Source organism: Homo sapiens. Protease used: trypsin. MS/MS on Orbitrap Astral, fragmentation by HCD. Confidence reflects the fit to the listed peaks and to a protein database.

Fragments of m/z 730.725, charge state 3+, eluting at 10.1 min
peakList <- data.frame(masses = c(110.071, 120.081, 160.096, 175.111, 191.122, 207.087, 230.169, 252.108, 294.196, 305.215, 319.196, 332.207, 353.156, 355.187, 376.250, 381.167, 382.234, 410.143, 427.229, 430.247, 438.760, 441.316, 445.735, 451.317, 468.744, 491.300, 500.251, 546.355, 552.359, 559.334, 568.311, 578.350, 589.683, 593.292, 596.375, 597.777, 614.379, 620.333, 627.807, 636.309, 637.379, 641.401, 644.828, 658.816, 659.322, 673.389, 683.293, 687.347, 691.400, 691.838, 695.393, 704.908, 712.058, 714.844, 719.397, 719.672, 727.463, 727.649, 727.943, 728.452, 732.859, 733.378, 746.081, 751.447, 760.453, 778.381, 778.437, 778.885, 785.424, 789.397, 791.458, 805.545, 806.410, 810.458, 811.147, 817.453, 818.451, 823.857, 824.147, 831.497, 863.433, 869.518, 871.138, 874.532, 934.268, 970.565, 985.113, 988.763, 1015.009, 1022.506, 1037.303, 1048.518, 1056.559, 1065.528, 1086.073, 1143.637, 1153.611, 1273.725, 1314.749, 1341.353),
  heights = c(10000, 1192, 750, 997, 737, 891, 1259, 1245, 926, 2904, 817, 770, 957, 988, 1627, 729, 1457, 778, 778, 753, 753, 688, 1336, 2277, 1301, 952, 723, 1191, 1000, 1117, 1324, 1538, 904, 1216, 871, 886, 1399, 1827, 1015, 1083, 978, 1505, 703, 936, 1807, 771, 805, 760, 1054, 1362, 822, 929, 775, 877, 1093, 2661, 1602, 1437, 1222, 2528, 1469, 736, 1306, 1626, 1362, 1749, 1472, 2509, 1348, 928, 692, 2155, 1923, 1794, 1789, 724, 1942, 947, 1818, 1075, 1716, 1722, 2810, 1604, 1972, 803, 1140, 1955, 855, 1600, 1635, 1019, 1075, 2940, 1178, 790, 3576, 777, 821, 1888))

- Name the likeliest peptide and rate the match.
  [TMTpro]-WEWGTTHNFLYK[TMTpro]
ID confidence: confident

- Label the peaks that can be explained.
  110.071 [Imm-H], 1065.528 [b6], 305.215 [intact tag], 451.317 [y1], 806.410 [b3], 620.333 [b2], 863.433 [b4], 874.532 [y4], 727.463 [y3], 614.379 [y2], 120.081 [Imm-F], 353.156 [int THN], 658.816 [b8(2+)]